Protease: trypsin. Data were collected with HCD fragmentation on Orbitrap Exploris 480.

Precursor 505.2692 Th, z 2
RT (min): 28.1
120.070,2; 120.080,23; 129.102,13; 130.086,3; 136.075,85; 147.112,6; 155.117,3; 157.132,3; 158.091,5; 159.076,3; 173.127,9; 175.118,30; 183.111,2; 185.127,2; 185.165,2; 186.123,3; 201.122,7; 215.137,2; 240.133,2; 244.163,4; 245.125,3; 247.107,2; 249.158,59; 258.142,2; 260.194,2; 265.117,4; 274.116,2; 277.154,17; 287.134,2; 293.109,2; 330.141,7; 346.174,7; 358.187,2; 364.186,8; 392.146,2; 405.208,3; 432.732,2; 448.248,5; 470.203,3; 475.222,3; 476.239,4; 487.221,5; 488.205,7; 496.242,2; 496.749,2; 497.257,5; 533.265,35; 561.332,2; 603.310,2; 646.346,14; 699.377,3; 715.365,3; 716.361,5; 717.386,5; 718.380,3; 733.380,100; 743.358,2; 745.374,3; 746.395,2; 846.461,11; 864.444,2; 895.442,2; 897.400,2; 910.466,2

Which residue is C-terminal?
That is arginine (R).

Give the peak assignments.
y1 +R	175.118
y3 +TE	405.208
y4 +A	476.239
y5 +G	533.265
y6 +L	646.346
y7 +S	733.380
y8 +L	846.461
b2 +YL	277.154
b3 +S	364.186
y1-17	158.091
y2-17	287.134
y7-18	715.365
y7-17	716.361
y7-18^2+	358.187
b3-18	346.174
a2	249.158
prec-17^2+	496.749
LS-28 internal	173.127
LS-18 internal	183.111
LS internal	201.122
SLG-18 internal	240.133
SLG internal	258.142
imm Y	136.075

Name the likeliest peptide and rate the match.
* YLSLGATER | 0.99

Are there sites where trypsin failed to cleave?
No missed sites.

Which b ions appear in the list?
b2 and b3.

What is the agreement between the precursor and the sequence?
The theoretical m/z is 505.2693, which gives an error of -0.2 ppm.